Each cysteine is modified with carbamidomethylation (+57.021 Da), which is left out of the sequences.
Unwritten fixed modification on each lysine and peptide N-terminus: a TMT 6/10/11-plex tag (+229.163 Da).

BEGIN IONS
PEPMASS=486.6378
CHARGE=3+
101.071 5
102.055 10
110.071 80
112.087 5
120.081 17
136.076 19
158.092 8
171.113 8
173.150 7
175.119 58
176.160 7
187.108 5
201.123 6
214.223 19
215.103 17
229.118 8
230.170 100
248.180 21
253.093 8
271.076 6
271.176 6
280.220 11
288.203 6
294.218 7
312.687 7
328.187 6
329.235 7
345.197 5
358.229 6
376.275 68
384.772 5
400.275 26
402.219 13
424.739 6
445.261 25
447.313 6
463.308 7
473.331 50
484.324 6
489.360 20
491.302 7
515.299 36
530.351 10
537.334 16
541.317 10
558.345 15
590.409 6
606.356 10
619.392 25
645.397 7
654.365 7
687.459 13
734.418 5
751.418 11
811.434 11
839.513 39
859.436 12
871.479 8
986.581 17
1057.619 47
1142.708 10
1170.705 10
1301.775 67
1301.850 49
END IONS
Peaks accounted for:
230.170: cleaved tag
110.071: imm(H)
175.119: y1
1057.619: b5
839.513: b3
619.392: y5
120.081: imm(F)
986.581: b4
1170.705: b6
1142.708: a6
871.479: y7
158.092: y1-17
294.218: b1^2
271.176: y2-17
288.203: y2
112.087: imm(R-17)
734.418: y6
Shortlist:
  KHDFAIIR, confident
Modifications: only the fixed ones; Chemical formula: C62[13C]8H114N16[15N]2O15; Theoretical neutral mass: 1456.8920 Da; From protein: 2-oxoadipate dehydrogenase complex component E1 (DHTKD1, Q96HY7); Protein positions: 827-834; Taxon: Homo sapiens; Precursor neutral mass: 1456.892 Da; Order not fixed by the main ion series: none

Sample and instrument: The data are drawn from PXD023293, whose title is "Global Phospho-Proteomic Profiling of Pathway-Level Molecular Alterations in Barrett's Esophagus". Source species: Homo sapiens. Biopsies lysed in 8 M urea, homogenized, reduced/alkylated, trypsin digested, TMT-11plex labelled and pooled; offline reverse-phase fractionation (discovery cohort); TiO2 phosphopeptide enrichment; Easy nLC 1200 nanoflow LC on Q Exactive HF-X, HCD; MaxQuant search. The protein sample was treated with trypsin for digestion. Data were collected on Q Exactive HF-X. The software merged each recognised isotope cluster into one peak at charge 1.